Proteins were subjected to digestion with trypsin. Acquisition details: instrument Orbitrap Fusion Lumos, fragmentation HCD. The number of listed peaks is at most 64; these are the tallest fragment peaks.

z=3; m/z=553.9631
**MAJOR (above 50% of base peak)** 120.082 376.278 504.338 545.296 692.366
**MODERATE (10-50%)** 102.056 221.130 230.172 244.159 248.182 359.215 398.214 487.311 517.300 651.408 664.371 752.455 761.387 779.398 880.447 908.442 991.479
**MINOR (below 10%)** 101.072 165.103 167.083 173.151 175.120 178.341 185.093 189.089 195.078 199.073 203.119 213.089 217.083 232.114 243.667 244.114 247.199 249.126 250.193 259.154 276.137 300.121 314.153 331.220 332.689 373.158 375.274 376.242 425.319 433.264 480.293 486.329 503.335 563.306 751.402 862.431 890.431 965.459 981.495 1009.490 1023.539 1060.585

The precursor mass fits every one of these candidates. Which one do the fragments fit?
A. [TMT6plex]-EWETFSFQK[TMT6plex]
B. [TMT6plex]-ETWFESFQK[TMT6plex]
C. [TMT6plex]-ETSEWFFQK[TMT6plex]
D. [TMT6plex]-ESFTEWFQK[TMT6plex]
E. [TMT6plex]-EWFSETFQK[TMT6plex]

E, that is, [TMT6plex]-EWFSETFQK[TMT6plex]. Matched b and y ions stand at 6 for A, 5 for B, 6 for C, 5 for D and 10 for E.

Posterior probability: 99%
Marked peaks:
- Q immonium, 101.07
- E immonium, 102.06
- F immonium, 120.08
- internal SE-CO, 189.09
- internal SE-H2O, 199.07
- internal SE, 217.08
- internal TF-CO, 221.13
- intact tag, 230.17
- y2-NH3^2+, 244.16
- internal TF, 249.13
- internal FQ, 276.14
- a1, 331.22
- b1, 359.22
- y1, 376.28
- y2-H2O, 486.33
- y2-NH3, 487.31
- y2, 504.34
- a2, 517.30
- b2, 545.30
- y3, 651.41
- a3, 664.37
- b3, 692.37
- a4, 751.40
- y4, 752.46
- b4-H2O, 761.39
- b4, 779.40
- a5, 880.45
- b5-H2O, 890.43
- b5, 908.44
- a6, 981.50
- b6-H2O, 991.48
- b6, 1009.49